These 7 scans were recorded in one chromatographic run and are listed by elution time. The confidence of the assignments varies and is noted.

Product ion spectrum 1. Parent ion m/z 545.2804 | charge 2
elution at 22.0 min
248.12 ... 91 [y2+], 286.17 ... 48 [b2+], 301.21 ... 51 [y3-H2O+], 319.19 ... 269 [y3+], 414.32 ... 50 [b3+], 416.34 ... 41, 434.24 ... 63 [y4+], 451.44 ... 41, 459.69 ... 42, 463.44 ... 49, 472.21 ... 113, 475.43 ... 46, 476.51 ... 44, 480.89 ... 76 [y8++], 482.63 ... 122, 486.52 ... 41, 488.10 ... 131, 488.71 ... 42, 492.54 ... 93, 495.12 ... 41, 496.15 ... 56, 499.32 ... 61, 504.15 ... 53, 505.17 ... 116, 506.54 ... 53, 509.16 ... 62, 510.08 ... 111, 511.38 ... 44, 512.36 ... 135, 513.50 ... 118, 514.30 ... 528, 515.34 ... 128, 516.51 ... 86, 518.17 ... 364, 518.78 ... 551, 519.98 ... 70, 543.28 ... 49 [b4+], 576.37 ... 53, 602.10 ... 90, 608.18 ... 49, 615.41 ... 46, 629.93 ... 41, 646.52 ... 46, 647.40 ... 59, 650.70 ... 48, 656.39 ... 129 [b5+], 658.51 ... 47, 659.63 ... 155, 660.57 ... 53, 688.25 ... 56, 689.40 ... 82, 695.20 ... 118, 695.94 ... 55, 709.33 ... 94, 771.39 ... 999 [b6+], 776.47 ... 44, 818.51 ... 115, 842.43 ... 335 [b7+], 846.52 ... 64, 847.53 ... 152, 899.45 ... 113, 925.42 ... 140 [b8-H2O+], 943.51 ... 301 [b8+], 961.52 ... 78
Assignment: [+27.9949]-TRQELDATK
Confidence in the match: fair, 65%
Other candidates: T[+27.9949]RQELDATK (speculative, 20%)

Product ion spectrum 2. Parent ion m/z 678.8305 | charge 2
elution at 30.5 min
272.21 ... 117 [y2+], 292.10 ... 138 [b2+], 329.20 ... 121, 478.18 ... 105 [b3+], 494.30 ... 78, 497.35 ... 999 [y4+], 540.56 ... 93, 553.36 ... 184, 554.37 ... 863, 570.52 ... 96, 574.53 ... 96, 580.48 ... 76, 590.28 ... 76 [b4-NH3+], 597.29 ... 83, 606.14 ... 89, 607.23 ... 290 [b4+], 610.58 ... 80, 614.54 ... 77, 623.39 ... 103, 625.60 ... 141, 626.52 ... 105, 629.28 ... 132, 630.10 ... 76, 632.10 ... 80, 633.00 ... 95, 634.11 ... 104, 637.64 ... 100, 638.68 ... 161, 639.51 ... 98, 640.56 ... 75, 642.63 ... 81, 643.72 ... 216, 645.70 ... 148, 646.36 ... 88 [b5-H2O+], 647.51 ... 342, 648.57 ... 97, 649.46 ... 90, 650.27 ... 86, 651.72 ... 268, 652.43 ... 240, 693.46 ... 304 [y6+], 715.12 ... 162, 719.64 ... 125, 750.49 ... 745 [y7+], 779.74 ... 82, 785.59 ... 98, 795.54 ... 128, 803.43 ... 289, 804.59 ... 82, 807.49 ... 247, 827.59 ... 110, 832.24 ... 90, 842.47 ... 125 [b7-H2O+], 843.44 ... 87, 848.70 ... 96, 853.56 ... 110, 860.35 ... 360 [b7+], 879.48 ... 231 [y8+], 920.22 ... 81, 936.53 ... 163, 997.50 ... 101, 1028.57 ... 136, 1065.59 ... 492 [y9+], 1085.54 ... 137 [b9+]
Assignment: YQE[+57.0215]EGPVPQPR
Confidence in the match: fair, 65%
Other candidates: YQEE[+57.0215]GPVPQPR (speculative, 10%)

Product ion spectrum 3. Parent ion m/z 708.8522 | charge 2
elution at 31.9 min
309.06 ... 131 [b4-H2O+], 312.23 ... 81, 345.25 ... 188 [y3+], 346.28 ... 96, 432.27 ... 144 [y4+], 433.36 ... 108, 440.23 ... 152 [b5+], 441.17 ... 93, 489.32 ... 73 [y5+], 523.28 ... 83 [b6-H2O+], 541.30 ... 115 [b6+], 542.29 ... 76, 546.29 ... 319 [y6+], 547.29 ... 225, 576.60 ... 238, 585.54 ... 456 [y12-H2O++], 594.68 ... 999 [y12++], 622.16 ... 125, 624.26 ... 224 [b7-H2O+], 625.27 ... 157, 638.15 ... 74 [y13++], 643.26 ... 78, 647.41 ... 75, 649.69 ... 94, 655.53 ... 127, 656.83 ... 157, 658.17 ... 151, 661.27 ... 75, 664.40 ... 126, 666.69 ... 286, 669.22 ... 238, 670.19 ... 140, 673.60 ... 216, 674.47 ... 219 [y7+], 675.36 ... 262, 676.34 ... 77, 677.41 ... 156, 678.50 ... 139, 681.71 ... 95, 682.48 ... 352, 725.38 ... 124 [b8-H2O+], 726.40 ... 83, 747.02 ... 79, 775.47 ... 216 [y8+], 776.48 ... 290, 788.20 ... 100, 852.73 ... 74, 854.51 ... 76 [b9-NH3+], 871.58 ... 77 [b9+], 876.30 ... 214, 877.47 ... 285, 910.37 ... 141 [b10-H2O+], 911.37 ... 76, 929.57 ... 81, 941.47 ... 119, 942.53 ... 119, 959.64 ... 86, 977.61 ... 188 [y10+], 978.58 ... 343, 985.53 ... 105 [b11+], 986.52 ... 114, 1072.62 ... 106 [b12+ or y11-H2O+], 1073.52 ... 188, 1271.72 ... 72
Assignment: [+27.9949]-GGSPLTTTQGGSPTK
Confidence in the match: good, 85%

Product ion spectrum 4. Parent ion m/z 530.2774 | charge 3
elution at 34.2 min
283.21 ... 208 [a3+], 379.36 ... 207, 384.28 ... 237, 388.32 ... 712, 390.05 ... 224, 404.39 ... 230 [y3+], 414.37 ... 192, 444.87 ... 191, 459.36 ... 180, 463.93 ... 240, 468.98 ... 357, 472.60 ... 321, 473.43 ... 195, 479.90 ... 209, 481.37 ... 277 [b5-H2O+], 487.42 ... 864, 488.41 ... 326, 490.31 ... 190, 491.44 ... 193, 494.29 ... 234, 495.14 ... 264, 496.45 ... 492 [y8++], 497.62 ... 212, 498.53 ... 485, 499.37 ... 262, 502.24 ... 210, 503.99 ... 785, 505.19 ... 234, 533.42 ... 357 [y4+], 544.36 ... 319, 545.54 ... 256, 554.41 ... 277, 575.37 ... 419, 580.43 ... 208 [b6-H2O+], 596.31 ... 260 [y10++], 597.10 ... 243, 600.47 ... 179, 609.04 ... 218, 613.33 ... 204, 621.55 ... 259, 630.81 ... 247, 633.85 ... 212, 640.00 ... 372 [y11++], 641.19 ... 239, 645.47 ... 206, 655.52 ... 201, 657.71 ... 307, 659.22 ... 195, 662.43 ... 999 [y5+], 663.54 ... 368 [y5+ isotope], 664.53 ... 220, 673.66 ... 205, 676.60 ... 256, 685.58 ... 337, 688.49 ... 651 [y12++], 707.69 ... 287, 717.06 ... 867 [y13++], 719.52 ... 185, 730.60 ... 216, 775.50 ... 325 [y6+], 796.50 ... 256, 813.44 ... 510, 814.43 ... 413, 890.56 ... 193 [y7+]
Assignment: [+27.9949]-KGPSTVTDLEETKR
Confidence in the match: fair, 75%
Other candidates: K[+27.9949]GPSTVTDLEETKR (speculative, 10%)

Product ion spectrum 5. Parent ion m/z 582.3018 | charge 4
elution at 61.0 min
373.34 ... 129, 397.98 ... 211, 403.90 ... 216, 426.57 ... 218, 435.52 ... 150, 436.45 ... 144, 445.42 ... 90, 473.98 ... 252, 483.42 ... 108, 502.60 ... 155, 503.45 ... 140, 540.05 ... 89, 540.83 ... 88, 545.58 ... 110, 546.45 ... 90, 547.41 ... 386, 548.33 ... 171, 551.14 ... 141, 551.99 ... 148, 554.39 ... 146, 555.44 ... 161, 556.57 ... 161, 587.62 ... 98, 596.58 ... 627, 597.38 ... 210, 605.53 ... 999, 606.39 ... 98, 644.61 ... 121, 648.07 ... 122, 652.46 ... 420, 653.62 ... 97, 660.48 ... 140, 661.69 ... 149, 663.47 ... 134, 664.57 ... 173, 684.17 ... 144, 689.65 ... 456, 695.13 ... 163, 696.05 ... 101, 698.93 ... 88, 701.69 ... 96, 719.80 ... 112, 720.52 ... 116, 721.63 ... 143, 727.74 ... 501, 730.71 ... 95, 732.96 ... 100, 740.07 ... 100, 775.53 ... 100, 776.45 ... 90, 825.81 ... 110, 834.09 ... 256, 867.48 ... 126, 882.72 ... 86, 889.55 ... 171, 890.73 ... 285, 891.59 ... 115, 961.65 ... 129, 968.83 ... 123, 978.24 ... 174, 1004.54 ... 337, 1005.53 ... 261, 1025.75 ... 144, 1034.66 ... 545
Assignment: unknown

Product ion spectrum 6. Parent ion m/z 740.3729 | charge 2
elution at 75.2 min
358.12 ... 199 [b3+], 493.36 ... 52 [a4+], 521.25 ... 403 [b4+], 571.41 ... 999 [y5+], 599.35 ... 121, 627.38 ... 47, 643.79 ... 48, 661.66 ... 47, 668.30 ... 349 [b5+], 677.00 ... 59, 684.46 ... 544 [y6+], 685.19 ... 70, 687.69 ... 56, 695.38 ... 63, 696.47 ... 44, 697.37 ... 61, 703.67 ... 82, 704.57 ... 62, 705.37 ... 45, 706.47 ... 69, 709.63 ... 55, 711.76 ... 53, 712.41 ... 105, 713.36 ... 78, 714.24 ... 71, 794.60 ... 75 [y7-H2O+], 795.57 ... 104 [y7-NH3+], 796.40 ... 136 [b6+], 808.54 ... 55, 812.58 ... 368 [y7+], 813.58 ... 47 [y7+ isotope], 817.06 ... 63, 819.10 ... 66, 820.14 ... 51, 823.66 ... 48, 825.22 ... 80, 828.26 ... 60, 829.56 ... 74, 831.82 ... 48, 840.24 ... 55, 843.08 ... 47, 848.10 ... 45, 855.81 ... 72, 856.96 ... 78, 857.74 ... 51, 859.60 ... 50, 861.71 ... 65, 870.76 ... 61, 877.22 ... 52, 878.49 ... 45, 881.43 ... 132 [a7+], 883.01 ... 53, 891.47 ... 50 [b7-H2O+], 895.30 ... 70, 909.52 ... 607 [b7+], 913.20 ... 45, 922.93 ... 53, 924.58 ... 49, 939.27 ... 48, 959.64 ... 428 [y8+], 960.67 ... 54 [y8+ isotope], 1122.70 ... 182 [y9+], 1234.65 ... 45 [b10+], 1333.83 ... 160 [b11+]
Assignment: [+27.9949]-EAEYFQLPDLVK
Confidence in the match: good, 90%

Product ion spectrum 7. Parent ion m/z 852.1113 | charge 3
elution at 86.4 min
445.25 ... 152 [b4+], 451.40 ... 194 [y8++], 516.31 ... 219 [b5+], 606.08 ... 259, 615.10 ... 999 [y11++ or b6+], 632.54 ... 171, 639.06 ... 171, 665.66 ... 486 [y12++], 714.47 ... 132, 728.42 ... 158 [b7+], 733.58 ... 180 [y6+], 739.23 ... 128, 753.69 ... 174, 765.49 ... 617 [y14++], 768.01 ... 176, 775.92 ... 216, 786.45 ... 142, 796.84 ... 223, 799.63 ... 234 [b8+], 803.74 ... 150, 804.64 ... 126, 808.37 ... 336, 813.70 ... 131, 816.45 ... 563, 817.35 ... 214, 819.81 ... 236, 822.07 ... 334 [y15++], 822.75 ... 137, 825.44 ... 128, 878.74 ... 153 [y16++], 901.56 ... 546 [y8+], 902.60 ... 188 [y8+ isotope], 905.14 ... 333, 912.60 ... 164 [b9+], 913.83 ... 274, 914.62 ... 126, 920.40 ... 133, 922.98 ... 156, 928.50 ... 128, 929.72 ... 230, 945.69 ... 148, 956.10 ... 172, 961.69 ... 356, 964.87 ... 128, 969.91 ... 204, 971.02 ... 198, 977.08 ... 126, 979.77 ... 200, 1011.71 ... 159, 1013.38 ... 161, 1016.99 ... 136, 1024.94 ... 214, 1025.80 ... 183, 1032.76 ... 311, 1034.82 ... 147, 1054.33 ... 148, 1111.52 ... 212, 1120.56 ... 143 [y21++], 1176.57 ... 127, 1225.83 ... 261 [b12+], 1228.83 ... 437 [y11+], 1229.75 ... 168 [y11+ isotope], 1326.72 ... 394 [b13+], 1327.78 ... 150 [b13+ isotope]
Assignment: [+27.9949]-MGVEAVIALLEATPETPAC[+57.0215]VVSLR
Confidence in the match: tentative, 55%
Other candidates: [+27.9949]-MGVEAVLALLEATPETPAC[+57.0215]VVSLR (speculative, 30%)

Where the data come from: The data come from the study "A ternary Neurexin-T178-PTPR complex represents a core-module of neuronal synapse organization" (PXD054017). Species in the dataset: Mus musculus and Rattus norvegicus. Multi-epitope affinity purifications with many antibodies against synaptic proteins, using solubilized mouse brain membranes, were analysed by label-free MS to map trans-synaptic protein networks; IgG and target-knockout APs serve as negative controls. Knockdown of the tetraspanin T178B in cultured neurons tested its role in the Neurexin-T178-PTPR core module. Experimental condition: material: brain membrane fraction; treatment: affinity purification with anti-RTN4R; method: Orbitrap Elite, CID top10. Proteolysis was carried out with trypsin. Fragments were measured at unit resolution, so match them within 0.5 m/z.